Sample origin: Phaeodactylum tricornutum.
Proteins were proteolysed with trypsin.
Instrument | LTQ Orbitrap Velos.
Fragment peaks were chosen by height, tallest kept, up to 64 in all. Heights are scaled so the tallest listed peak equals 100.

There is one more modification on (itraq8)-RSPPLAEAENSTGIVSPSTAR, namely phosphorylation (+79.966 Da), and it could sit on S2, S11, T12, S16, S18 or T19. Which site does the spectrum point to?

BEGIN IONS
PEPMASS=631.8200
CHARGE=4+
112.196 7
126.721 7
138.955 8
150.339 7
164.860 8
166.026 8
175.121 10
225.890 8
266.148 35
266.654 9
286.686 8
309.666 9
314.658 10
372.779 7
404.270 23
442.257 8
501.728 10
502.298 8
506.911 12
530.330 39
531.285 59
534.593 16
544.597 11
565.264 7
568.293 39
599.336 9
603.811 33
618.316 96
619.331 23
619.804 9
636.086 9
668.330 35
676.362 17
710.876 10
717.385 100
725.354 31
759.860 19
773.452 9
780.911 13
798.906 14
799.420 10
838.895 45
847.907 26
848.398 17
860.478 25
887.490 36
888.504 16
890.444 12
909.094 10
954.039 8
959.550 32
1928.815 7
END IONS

ion(s): b7^2 at 568.293, b8^2 at 603.811 and b9^2 at 668.330 | fits: S2 | does not fit: S11. b7^2 at 568.293, b8^2 at 603.811 and b9^2 at 668.330: consistent with S2, not with T12. Compatible with b7^2 at 568.293, y6 at 618.316 and y7 at 717.385: S2. Not compatible: S16. S2 bears the modification, and the peptide is (itraq8)-RS(ph)PPLAEAENSTGIVSPSTAR.

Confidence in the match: almost certain, 99%
Ion assignments: {"y1 +R": 175.12, "y5": 531.29, "y5^2": 266.15, "y6 +S": 618.32, "y6^2": 309.67, "y7 +V": 717.39, "y9 +GI": 887.49, "y15^2": 759.86, "b2^2 +(itraq8)-RS(ph)": 314.66, "b3 +P": 725.35, "b7^2": 568.29, "b8^2 +A": 603.81, "b9^2 +E": 668.33, "b13^2": 847.91, "b2-H3PO4": 530.33, "b10-H3PO4^2": 676.36, "b13-H3PO4^2": 798.91, "b13-H2O^2": 838.90}